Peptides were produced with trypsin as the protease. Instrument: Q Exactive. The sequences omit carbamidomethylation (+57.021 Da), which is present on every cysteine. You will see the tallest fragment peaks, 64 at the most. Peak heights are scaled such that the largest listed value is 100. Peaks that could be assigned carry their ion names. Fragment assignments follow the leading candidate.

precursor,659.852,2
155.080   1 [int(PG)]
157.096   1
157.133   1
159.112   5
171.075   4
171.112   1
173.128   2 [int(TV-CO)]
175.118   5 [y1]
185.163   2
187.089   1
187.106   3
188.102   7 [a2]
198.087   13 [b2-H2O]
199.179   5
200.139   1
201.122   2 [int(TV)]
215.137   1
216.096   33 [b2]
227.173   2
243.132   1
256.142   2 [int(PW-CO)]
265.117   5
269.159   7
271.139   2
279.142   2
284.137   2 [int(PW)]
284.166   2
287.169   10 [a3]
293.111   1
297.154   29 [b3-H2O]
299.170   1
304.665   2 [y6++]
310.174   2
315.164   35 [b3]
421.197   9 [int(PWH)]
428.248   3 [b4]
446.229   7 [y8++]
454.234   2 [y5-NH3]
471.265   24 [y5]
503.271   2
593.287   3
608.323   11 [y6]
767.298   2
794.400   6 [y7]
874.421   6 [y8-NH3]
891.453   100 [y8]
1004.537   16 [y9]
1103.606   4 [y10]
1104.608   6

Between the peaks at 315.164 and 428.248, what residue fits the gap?
The interval measures 113.084 and matches leucine or isoleucine (L/I), residue mass 113.084.

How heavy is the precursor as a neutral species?
Result 1317.689 Da; calc: (m/z − 1.00728) × 2.

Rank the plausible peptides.
1) NTVIPWHPGAAR - very high

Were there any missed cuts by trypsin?
None present.